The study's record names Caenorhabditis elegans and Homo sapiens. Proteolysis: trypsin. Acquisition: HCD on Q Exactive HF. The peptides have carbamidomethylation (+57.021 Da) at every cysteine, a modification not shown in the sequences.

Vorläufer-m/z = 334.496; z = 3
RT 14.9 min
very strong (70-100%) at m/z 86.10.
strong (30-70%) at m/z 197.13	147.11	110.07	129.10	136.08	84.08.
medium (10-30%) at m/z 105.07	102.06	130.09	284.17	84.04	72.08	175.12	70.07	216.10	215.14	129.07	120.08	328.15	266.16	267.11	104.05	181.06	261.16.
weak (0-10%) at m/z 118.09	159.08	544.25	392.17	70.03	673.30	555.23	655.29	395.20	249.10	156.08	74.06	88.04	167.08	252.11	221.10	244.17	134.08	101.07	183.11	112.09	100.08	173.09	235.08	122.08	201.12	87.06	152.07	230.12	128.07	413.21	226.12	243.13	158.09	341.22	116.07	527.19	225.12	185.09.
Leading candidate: SQIEMEHK
Reliability: confident, 99%
PTMs: none | Elemental formula: C41H68N12O15S | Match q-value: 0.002 | Protein match: DUF4476 domain-containing protein (CELE_R148.3, Q8ITY8) | Residues: 828-835 | Residues the ladder does not order: S1-Q2
Peak annotations: y1++ (74.06), immonium E-H2O (84.04), immonium K-NH3 (84.08), immonium L/I (86.10), immonium Q (101.07), immonium E (102.06), immonium M (104.05), immonium H (110.07), y1-H2O (129.10), y1-NH3 (130.09), y1 (147.11), b2 (216.10), y2-H2O (266.16), y2 (284.17), y5-H2O++ (328.15), y3-H2O (395.20), y3 (413.21), internal-EMEH (527.19), y4 (544.25), y5-H2O (655.29), y5 (673.30)